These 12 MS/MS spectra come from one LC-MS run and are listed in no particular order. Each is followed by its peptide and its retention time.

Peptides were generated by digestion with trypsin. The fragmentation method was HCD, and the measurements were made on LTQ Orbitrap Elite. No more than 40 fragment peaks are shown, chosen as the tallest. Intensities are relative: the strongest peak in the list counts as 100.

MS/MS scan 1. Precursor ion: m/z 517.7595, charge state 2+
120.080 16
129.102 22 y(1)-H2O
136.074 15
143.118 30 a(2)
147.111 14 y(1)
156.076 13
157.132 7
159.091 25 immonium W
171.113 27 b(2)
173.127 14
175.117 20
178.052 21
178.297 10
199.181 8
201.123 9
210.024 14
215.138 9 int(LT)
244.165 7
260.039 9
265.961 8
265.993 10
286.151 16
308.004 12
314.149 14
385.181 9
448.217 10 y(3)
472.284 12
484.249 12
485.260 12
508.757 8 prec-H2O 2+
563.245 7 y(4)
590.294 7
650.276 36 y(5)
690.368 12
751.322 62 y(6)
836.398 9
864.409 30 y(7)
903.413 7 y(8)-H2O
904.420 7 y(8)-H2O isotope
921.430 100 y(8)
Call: LGLTSDWDK - 99%
RT (min): 35.6

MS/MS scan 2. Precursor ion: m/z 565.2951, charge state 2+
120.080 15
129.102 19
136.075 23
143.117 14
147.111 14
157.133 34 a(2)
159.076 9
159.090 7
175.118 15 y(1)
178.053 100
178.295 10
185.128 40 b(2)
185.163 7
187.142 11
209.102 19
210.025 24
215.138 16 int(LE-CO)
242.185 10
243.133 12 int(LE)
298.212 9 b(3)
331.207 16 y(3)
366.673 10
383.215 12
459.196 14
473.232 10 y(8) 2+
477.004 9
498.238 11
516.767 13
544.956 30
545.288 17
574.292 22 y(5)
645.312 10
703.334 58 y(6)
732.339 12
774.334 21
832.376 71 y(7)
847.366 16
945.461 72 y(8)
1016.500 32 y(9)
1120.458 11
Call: LALEEQDGVR - 99%
RT (min): 27.9

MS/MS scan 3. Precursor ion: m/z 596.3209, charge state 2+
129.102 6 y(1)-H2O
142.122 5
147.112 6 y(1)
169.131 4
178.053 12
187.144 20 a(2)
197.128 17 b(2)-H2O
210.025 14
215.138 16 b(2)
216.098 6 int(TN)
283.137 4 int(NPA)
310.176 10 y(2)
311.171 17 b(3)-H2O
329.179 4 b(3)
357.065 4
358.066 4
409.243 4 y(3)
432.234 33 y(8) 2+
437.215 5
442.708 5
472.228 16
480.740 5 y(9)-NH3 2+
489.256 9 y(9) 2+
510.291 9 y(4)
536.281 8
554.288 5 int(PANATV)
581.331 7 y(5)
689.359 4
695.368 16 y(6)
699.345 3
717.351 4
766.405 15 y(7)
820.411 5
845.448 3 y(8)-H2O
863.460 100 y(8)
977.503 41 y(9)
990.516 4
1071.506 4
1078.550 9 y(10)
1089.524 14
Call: LTNPANATVYK - 99%
RT (min): 26.7

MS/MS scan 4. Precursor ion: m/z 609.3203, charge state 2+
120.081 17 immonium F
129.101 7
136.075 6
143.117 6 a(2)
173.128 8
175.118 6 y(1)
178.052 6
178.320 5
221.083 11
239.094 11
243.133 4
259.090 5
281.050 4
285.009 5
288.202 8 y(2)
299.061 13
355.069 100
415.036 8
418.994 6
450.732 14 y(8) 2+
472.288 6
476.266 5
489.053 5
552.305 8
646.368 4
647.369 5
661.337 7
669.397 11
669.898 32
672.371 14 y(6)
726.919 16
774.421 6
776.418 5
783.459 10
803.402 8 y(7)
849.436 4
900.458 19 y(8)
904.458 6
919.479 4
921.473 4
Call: LGFPMATPDLR - 99%
RT (min): 44.2

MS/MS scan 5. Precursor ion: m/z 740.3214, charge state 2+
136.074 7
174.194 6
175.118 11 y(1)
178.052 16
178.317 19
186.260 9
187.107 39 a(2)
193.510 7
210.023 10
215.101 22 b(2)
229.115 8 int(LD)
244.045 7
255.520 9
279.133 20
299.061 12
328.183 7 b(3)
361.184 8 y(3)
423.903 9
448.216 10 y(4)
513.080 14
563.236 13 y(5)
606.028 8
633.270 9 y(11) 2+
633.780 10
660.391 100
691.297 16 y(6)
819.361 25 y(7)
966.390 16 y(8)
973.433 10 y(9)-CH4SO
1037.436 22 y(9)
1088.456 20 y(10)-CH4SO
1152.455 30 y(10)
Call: DVLDAM(+15.99)QQDSGER - 99%
RT (min): 24.7

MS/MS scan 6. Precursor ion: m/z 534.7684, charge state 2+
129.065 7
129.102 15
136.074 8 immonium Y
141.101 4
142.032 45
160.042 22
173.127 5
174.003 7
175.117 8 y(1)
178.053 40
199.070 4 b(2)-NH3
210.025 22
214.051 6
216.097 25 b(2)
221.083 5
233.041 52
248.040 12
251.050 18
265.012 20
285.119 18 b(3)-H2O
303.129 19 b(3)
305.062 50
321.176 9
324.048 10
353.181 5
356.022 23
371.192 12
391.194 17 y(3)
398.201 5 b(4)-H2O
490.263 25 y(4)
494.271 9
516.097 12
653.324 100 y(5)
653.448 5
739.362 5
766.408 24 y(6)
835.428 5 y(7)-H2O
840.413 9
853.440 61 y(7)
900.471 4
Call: TNSIYVSER - 99%
RT (min): 23.9

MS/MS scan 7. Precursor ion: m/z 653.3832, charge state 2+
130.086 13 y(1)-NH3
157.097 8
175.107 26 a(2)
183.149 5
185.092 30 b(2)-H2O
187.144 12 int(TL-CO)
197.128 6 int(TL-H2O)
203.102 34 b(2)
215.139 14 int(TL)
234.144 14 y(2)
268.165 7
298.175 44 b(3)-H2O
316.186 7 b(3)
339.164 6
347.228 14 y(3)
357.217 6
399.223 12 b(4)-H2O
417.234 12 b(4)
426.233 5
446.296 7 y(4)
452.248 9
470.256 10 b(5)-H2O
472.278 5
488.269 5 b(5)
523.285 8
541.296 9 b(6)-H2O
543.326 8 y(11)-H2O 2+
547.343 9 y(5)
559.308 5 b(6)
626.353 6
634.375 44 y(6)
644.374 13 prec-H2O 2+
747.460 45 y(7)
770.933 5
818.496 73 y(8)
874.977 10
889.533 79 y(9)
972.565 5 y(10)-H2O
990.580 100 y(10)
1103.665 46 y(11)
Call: TTLTAAISTVLSK - 99%
RT (min): 48.3

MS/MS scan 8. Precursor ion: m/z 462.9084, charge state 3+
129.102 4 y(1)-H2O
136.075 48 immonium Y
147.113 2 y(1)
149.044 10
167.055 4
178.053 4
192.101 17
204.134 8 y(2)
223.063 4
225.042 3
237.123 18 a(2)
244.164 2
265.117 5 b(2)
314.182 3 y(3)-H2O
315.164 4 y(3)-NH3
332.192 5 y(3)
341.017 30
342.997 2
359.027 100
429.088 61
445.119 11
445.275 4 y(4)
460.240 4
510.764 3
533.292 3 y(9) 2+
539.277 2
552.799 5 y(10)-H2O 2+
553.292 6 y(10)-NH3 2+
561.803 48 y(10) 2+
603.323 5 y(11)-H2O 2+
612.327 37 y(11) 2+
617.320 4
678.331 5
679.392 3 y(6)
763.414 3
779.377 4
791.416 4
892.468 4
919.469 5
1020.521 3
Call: YTGTERPHLQGK - 99%
RT (min): 16.6

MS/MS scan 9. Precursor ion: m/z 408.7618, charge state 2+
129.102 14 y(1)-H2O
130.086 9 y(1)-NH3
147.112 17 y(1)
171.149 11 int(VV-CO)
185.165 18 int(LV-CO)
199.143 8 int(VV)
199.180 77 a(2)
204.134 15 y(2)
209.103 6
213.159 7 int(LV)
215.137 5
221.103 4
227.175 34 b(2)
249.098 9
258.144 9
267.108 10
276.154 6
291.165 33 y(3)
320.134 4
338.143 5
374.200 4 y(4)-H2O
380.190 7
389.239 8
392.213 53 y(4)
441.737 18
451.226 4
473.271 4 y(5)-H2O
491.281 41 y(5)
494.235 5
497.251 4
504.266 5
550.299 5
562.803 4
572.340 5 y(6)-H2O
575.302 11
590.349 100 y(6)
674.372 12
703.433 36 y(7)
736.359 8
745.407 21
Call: ILVVTSGK - 99%
RT (min): 26.3

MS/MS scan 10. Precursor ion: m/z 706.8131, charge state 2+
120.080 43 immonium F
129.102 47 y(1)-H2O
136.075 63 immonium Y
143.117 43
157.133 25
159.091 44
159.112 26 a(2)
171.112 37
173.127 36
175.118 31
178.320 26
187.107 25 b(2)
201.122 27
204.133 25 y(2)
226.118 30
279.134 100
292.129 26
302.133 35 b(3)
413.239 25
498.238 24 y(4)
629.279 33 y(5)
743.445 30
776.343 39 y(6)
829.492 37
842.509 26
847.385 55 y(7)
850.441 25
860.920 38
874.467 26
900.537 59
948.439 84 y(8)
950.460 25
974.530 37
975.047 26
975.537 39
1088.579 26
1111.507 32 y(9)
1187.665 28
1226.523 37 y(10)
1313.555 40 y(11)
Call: VSDYTAFMYMGK - 99%
RT (min): 42.5

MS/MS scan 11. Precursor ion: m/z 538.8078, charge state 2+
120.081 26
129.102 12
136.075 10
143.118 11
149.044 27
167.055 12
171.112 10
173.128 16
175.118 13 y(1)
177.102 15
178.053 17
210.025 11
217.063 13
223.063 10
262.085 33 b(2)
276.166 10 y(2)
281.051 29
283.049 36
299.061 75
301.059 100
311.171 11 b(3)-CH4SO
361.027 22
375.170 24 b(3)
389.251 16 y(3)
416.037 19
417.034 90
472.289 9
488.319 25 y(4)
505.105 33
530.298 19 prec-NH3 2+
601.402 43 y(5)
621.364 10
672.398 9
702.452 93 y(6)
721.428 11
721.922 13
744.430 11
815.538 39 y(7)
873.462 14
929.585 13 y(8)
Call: M(+15.99)NLTLVITR - 99%
RT (min): 37.0

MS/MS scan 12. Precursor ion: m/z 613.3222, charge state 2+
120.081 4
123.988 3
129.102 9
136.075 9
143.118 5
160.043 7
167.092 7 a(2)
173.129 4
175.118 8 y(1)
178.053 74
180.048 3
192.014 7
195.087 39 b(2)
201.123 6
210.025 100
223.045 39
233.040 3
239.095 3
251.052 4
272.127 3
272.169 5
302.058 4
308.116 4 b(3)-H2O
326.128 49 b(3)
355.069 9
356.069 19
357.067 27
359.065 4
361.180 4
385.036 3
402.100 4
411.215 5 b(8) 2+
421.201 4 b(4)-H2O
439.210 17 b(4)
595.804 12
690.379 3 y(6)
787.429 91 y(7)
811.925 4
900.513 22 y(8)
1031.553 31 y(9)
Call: GHMLPITATER - 99%
RT (min): 27.8